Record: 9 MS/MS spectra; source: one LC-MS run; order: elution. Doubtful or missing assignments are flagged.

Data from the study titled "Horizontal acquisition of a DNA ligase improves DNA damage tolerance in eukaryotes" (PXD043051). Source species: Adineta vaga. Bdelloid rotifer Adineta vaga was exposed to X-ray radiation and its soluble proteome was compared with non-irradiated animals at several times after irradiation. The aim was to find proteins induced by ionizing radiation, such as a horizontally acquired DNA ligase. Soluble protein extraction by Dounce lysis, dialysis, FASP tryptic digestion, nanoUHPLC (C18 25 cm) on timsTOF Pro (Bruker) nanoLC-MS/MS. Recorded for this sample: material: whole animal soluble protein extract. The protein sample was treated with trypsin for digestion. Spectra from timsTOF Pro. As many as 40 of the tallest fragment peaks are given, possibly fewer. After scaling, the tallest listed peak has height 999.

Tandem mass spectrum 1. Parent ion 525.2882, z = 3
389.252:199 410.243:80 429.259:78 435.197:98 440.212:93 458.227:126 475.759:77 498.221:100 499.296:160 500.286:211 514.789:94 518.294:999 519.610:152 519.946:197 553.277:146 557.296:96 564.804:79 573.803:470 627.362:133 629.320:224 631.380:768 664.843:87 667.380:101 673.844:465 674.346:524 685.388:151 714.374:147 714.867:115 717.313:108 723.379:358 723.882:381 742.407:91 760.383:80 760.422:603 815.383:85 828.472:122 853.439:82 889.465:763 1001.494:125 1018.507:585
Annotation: nothing assigned
Proposed sequence: unidentified

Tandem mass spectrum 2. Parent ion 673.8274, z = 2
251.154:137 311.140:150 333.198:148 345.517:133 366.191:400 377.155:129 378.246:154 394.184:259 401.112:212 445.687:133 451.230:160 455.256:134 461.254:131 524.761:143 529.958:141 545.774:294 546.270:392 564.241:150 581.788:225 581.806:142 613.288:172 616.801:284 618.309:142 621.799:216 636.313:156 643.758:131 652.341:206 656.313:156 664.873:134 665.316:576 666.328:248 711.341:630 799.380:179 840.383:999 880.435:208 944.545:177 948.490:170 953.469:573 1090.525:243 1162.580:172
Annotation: nothing assigned
Proposed sequence: unassigned

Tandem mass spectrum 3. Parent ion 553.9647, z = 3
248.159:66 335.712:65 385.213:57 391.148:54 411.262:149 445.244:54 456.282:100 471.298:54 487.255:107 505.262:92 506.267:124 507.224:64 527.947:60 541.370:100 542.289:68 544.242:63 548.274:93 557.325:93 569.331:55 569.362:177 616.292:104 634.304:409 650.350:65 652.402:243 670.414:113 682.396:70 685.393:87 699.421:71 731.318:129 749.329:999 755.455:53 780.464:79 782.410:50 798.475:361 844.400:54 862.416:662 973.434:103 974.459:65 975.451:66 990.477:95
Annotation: nothing assigned
Proposed sequence: unassigned

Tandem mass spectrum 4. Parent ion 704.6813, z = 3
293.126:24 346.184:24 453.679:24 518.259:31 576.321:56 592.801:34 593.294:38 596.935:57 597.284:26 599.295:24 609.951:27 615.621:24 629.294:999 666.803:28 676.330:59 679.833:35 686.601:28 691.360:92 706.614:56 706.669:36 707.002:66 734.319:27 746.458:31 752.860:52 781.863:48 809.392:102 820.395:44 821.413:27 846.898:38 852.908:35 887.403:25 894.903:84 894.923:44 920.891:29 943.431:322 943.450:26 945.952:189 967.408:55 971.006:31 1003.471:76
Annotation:
mz,ion
576.32,y4
691.36,y5 +D
346.18,y5²⁺
820.40,y6 +E
781.86,y13²⁺
894.90,y15²⁺ +PE
596.94,y15³⁺
943.43,y16²⁺ +P
629.29,y16³⁺
666.80,y11-H2O²⁺
Proposed sequence: IIPPEPDNTTDVEDC[Carbamidomethyl]IKR
Assignment confidence: probable, 90%

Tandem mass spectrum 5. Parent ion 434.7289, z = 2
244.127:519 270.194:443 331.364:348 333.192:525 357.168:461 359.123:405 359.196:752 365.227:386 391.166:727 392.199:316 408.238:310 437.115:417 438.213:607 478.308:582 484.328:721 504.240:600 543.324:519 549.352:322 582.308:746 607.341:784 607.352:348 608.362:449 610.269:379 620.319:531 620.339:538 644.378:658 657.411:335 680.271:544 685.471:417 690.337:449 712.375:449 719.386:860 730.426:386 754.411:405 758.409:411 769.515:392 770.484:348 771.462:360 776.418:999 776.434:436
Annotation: nothing assigned
Proposed sequence: no reliable match

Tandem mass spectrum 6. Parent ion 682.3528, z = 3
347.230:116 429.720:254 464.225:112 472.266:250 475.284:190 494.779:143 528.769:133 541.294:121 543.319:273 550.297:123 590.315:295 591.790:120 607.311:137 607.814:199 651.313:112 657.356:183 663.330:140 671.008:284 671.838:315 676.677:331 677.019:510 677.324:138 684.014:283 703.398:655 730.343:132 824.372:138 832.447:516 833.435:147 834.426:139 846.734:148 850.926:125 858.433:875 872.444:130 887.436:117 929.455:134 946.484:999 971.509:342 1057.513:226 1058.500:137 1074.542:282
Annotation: nothing assigned
Proposed sequence: unknown

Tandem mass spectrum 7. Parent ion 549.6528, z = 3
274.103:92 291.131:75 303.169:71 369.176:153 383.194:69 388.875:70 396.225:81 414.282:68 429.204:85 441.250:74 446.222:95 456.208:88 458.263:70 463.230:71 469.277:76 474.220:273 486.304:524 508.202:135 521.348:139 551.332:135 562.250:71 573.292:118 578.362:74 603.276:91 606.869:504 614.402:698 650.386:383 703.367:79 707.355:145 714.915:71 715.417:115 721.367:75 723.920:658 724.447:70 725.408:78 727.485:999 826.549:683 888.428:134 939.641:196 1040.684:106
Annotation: nothing assigned
Proposed sequence: no peptide assigned

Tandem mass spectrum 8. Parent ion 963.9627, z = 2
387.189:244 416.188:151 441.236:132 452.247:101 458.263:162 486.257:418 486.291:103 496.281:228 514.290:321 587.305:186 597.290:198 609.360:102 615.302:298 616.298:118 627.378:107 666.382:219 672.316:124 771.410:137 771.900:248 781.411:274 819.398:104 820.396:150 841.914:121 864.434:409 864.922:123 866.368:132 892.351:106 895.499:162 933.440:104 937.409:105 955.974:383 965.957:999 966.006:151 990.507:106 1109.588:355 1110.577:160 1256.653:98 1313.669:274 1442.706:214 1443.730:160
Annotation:
mz,ion
866.37,y7
937.41,y8 +A
514.29,b5
627.38,b6 +L
990.51,b9 +FDT
496.28,b5-H2O
609.36,b6-H2O
486.29,a5
Proposed sequence: TIDLALFDTAGQEDFDR
Assignment confidence: favoured, 80%
Probably mixed in: SIGEVEGFNTIDTLTGFK, 2+, precursor 964.49. Ions: b4 387.19, b5 486.26, b6 615.30, y6 666.38, y7 781.41, b8 819.40, b9 933.44, y10 1109.59, y11 1256.65

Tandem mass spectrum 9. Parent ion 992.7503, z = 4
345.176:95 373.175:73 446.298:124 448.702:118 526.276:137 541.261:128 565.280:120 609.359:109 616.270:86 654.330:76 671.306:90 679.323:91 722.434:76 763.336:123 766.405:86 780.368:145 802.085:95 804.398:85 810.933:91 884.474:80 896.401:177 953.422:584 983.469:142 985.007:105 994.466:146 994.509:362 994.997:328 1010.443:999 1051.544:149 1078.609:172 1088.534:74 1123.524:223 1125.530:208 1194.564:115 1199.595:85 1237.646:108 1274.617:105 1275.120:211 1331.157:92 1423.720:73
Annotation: nothing assigned
Proposed sequence: none found
Several fragments fit a peptide of similar m/z: AFFQANTQGAEVLYSLVK, 2+, precursor 993.52. Ions: y4 446.30, b5 565.28, y5 609.36, b6 679.32, b7 780.37, y10 1078.61